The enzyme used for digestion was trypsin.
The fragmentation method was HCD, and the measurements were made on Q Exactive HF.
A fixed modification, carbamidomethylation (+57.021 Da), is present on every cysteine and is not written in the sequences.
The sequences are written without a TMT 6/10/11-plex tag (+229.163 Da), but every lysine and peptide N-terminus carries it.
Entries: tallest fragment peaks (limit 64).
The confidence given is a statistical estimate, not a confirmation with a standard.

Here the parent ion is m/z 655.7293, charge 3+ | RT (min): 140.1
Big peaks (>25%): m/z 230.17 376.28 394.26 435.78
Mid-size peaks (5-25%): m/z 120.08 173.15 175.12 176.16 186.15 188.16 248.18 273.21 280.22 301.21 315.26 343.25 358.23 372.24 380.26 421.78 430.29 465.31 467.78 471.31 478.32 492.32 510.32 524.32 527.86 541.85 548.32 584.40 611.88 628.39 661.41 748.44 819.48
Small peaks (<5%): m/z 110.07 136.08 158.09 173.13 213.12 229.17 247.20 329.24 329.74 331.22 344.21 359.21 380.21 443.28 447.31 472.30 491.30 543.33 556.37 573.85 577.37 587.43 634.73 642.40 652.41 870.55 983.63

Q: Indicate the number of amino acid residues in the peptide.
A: The peptide is 12 residues long.

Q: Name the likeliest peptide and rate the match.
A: KAEM(ox)IVASLGDK 0.99

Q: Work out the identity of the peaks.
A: y1 = 376.28, y2 = 491.30, y3 = 548.32, y4 = 661.41, y5 = 748.44, y6 = 819.48, b1 = 587.43, b2++ = 329.74, b3++ = 394.26, b4++ = 467.78, b5++ = 524.32, b6++ = 573.85, b4-CH4SO = 870.55, b5-CH4SO = 983.63, tag ion = 230.17

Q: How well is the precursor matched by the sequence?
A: m/z (calc) = 655.7268; error = +3.9 ppm.

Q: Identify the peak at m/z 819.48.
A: Ion: y6. m/z: 819.48. Corresponds to the last 6 residues (ASLGDK), charge 1+.